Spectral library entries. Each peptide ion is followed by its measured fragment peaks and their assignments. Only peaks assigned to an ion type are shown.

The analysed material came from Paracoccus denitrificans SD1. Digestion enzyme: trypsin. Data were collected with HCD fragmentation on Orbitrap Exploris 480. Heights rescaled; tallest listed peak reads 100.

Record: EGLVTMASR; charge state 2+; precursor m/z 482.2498
72.08,83.4[immonium V] 84.04,7.6[immonium E-H2O] 86.10,89.9[immonium L/I]
102.06,10.3[a1] 169.06,7.6[b2-H2O] 173.13,5.9[int(VT-CO)]
175.12,23.6[y1] 187.07,31.5[b2] 201.12,8.9[int(VT)]
262.15,5.1[y2] 282.15,7.5[b3-H2O] 300.16,21.8[b3]
333.19,17.4[y3] 464.23,34.9[y4] 565.28,100.0[y5]
664.34,39.0[y6] 777.43,5.3[y7]
Reliability: 99%